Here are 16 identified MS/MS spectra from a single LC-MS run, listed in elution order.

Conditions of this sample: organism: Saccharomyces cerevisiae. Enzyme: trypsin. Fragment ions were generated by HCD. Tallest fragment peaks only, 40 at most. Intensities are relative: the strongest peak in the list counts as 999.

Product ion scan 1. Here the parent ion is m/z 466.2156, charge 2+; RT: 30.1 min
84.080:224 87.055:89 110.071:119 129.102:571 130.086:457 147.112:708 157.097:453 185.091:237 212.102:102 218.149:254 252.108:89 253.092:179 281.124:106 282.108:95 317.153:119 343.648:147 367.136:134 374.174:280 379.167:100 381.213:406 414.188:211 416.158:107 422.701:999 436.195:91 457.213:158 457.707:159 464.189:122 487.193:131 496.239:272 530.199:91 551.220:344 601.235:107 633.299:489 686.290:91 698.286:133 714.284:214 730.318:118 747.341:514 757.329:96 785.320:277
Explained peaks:
K-17 immonium 84.08
N immonium 87.06
H immonium 110.07
y1-18 129.10
y1-17 130.09
y1 147.11
a2 157.10
b2 185.09
int. PN 212.10
y2 218.15
int. NH 252.11
int. HD 253.09
b3-18 281.12
b3-17 282.11
y5(2+) 317.15
int. NHD 367.14
y6(2+) 374.17
y3 381.21
y7-17(2+) 414.19
int. HDY 416.16
y7(2+) 422.70
b4 436.20
precursor-18(2+) 457.21
precursor-17(2+) 457.71
int. PNHD 464.19
int. HDYA 487.19
y4 496.24
int. NHDY 530.20
b5 551.22
y5 633.30
a6 686.29
int. PNHDYA 698.29
b6 714.28
y6-17 730.32
y6 747.34
a7 757.33
b7 785.32
Peptide matches:
- SPNHDYAK (confident, 99%)
Mass error: -3.1 ppm | Precursor neutral mass: 930.417 Da | Residues the ladder does not order: none

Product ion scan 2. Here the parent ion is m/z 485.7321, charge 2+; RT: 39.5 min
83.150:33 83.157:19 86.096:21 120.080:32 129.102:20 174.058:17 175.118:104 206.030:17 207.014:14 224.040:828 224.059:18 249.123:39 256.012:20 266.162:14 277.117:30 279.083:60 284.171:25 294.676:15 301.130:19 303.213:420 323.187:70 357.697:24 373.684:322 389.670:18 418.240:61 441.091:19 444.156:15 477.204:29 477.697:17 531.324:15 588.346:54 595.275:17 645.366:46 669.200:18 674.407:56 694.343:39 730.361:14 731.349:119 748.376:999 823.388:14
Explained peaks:
F immonium 120.08
y1-18 129.10
a2 249.12
y2-18 266.16
b2 277.12
y2 284.17
y4 595.28
y5 694.34
y6 823.39
Peptide matches:
- FEVC[+71.0371]HHK (fairly confident, 90%)
Precursor neutral mass: 969.450 Da

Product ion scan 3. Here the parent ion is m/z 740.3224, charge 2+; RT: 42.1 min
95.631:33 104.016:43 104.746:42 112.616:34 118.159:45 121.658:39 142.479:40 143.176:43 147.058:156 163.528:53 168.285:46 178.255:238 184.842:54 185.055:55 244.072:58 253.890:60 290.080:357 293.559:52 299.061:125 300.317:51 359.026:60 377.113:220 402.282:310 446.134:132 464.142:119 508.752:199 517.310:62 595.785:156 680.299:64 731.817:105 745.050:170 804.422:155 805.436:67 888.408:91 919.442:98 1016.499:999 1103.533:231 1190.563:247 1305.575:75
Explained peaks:
a1 147.06
b2 290.08
b3 377.11
y3 402.28
b4-18 446.13
b4 464.14
y9(2+) 508.75
y4 517.31
y11(2+) 595.79
precursor-17(2+) 731.82
y7 804.42
y8 919.44
y9 1016.50
y10 1103.53
y11 1190.56
y12 1305.58
Peptide matches:
- C[+71.0371]DSSPDSAEDVRK (fairly confident, 90%)
Precursor neutral mass: 1478.630 Da

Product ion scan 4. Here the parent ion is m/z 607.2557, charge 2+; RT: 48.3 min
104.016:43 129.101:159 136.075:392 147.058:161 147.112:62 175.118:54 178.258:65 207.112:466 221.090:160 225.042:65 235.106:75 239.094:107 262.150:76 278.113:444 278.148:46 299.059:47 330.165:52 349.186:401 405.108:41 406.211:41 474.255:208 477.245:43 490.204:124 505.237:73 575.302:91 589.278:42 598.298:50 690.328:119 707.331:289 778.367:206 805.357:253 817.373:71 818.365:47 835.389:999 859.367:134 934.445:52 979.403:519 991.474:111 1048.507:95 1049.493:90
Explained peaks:
y1-18 129.10
Y immonium 136.08
y1 147.11
a2 207.11
b2 235.11
int. C[+71.0371]DD 405.11
y4 474.26
y8(2+) 490.20
y5 575.30
y6 690.33
y7 805.36
y8 979.40
Peptide matches:
- AYC[+71.0371]DDTPTEK (fairly confident, 90%)
Precursor neutral mass: 1212.497 Da
Probably co-isolated: YGGVGATTNESR (2+), giving y1 175.12, b2 221.09, y2 262.15, b3 278.11, b6 505.24, b8 707.33, y7 778.37, y8 835.39, y10 991.47

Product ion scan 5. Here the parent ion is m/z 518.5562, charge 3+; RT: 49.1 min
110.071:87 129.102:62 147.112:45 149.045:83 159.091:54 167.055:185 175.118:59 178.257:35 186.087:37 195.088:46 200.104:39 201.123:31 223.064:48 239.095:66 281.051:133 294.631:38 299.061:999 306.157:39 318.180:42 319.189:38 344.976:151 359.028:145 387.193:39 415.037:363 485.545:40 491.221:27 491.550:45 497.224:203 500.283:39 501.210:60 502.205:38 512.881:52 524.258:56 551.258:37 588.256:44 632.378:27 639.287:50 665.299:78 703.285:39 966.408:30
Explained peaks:
H immonium 110.07
W immonium 159.09
y1 175.12
b2 195.09
y4(2+) 294.63
precursor-64(3+) 497.22
y7(2+) 502.21
precursor-17(3+) 512.88
y4-64 524.26
b5 551.26
y4 588.26
y5-64 639.29
b6 665.30
y5 703.29
b8 966.41
Peptide matches:
- HGQVENWDHM(+15.99)ER (confident, 99%)
Mass error: -0.6 ppm | Precursor neutral mass: 1552.647 Da | Residues the ladder does not order: H1-G2, Q3-E5, H9-E11

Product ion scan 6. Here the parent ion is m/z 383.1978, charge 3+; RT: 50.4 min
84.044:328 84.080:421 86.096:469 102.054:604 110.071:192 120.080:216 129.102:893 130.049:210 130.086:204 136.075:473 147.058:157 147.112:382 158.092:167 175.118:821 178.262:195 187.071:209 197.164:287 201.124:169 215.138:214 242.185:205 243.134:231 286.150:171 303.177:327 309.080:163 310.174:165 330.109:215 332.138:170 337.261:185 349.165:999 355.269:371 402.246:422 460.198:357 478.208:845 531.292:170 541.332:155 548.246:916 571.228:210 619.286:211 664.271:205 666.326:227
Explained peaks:
E-18 immonium 84.04
K-17 immonium 84.08
L/I immonium 86.10
E immonium 102.05
y1-17 158.09
y1 175.12
b2 242.19
y2-17 332.14
b3-18 337.26
y2 349.17
b3 355.27
y3-18 460.20
y3 478.21
b5 541.33
y5 664.27
Peptide matches:
- KLLEGEEC[+71.0371]R (fairly confident, 90%)
Precursor neutral mass: 1146.572 Da

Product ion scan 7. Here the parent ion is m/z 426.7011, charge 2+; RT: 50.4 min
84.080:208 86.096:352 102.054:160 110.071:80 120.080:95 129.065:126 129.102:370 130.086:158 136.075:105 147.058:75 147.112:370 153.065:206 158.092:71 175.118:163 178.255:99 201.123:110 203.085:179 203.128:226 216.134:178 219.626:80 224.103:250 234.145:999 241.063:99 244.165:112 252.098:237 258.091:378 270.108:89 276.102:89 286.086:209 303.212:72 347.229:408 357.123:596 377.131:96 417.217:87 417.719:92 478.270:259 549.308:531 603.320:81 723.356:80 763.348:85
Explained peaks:
K-17 immonium 84.08
L/I immonium 86.10
a1 102.05
y1-18 129.10
y1-17 130.09
y1 147.11
int. IS 201.12
int. AM 203.09
y2-18 216.13
y2 234.15
a2 276.10
b2-18 286.09
y3 347.23
b3-18 357.12
int. C[+71.0371]AM 377.13
y4 478.27
y5 549.31
y6 723.36
Peptide matches:
- EC[+71.0371]AMISK (fairly confident, 90%)
Precursor neutral mass: 851.388 Da

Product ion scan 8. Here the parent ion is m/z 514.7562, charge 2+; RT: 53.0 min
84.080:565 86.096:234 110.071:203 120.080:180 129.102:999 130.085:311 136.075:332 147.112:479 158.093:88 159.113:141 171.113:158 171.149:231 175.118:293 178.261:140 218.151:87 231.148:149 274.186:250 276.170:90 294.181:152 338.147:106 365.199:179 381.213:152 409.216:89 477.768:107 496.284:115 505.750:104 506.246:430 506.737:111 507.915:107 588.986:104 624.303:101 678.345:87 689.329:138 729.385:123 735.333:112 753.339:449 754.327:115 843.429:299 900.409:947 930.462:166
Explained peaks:
K-17 immonium 84.08
F immonium 120.08
y1-18 129.10
y1-17 130.09
y1 147.11
b2 276.17
y2 294.18
y3 381.21
precursor-18(2+) 505.75
precursor-17(2+) 506.25
y5 624.30
b6 735.33
y6 753.34
y7 900.41
Peptide matches:
- KFENESFK (confident, 99%)
Mass error: +0.4 ppm | Precursor neutral mass: 1027.498 Da | Residues the ladder does not order: N4-E5

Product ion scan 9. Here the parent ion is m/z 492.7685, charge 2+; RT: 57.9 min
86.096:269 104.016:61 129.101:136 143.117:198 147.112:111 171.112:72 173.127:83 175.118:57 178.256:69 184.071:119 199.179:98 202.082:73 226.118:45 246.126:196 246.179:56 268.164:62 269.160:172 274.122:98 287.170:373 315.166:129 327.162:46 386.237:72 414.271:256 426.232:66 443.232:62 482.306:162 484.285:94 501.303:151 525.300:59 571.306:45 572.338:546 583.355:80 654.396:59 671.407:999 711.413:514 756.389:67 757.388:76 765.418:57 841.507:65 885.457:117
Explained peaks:
L/I immonium 86.10
y1 175.12
a2 246.13
b2 274.12
y8(2+) 443.23
y4 482.31
y5 583.36
y6 654.40
y7 711.41
y8 885.46
Peptide matches:
- VC[+71.0371]GATPLPR (fairly confident, 90%)
Precursor neutral mass: 983.522 Da

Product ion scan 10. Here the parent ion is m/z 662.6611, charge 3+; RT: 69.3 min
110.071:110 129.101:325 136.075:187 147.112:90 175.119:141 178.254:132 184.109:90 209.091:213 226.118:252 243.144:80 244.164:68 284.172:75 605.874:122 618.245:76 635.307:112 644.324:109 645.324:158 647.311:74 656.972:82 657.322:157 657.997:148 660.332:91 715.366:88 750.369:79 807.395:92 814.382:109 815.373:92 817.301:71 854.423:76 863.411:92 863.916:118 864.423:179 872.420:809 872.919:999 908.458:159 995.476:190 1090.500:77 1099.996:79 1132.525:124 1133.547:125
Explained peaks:
H immonium 110.07
y1 175.12
b2-17 226.12
b2 243.14
y5 660.33
y6 807.40
y14-17(2+) 815.37
b8 854.42
y15-18(2+) 863.41
y15-17(2+) 863.92
y15-17(2+) isotope 864.42
y15(2+) 872.42
y15(2+) isotope 872.92
y7 908.46
y8 995.48
y9 1132.53
Peptide matches:
- NKPNAESLHSTFQEIDR (fairly confident, 90%)
Mass error: +0.6 ppm | Precursor neutral mass: 1984.961 Da | Residues the ladder does not order: N1-K2, P3-L8, Q13-D16

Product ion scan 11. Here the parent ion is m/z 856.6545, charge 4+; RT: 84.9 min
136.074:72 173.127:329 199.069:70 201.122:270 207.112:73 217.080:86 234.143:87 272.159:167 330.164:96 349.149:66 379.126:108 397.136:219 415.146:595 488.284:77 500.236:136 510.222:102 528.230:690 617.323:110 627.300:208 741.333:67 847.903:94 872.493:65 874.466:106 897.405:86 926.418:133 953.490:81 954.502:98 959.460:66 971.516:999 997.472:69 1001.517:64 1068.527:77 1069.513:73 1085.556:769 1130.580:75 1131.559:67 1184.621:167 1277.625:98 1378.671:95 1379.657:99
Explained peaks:
Y immonium 136.07
a2 173.13
b2 201.12
y2 234.14
b3 272.16
int. IES 330.16
int. AYN 349.15
y17-18(2+) 959.46
y9 1001.52
y11 1277.63
y12 1378.67
Peptide matches:
- SLAYNVSNDYSHHDIESITFEETSHTIVSK (fairly confident, 90%)
Mass error: -0.4 ppm | Precursor neutral mass: 3422.589 Da | Residues the ladder does not order: S1-L2, Y4-I18, F20-E21, E22-V28, S29-K30

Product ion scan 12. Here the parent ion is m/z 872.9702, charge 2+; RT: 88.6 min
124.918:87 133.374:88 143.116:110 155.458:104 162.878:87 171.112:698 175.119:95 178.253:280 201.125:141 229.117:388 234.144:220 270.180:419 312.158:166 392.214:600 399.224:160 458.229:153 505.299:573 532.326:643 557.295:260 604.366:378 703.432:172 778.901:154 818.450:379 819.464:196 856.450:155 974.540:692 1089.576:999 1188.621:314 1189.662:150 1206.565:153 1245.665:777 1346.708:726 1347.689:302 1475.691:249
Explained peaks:
a2 143.12
b2 171.11
int. VE 229.12
y2 234.14
b3 270.18
y4 392.21
b4 399.22
y5 505.30
b6 557.30
y6 604.37
y7 703.43
y16-18(2+) 778.90
y8 818.45
y10 974.54
y11 1089.58
y13 1245.67
y14 1346.71
Peptide matches:
- VAVETGVDGVDVVIGTSK (confident, 99%)
Mass error: +0.2 ppm | Precursor neutral mass: 1743.926 Da | Residues the ladder does not order: V1-A2, G9-V10, G15-T16, S17-K18

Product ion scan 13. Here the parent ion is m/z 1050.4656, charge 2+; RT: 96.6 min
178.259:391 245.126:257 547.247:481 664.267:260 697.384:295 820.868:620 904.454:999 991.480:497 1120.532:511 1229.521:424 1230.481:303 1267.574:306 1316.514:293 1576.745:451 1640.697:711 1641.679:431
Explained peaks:
y4 547.25
y13(2+) 820.87
y7 904.45
y8 991.48
y9 1120.53
y10 1267.57
Peptide matches:
- GSDLSPFEM(+15.99)ESPLFEENR (fairly confident, 90%)
Mass error: +0.6 ppm | Precursor neutral mass: 2098.917 Da | Residues the ladder does not order: G1-S5, P6-E8, P12-F14, E15-R18

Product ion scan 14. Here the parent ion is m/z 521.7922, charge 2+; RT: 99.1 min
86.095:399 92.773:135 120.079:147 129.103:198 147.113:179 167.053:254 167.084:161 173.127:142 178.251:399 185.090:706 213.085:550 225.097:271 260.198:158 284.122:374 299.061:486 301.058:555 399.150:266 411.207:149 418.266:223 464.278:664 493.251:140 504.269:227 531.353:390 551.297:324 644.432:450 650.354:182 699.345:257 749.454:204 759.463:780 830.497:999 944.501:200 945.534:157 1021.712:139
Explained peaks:
L/I immonium 86.10
y1-18 129.10
y1 147.11
a2 185.09
b2 213.09
y2 260.20
b3 284.12
b4 399.15
y4 418.27
y9(2+) 464.28
y5 531.35
y6 644.43
y7 759.46
y8 830.50
Peptide matches:
- DPADLLASLK (confident, 99%)
Mass error: -0.7 ppm | Precursor neutral mass: 1041.570 Da | Residues the ladder does not order: A7-S8

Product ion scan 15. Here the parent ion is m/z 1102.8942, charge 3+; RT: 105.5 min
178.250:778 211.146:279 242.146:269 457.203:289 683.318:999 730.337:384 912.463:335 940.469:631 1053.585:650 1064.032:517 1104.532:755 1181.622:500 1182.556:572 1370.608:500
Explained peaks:
b2 211.15
y3 457.20
y5 683.32
b7 730.34
b9 940.47
b10 1053.59
b11 1181.62
y11 1182.56
y13 1370.61
Peptide matches:
- LPATEMSPLIQLSVGSQAISTGSGALNPEYM(+15.99)K (fairly confident, 90%)
Mass error: +2.6 ppm | Precursor neutral mass: 3305.661 Da | Residues the ladder does not order: L1-P2, A3-S7, P8-L9, L12-I19, S20-T21, G22-N27, P28-E29, Y30-K32

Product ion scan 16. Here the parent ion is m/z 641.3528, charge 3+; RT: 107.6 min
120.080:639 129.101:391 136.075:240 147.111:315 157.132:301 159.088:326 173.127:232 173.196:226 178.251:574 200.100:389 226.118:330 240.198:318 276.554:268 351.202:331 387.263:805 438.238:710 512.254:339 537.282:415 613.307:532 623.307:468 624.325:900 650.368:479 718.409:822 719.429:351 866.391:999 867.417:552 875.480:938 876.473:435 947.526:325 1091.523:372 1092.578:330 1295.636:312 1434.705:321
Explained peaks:
F immonium 120.08
y1-18 129.10
y1 147.11
y3 351.20
y7(2+) 438.24
y4 537.28
y5 650.37
b6 718.41
y7 875.48
Peptide matches:
- KITDLFLDTPQIWFGK (fairly confident, 90%)
Mass error: +0.8 ppm | Precursor neutral mass: 1921.037 Da | Residues the ladder does not order: K1-F6, L7-T9, P10-Q11, F14-G15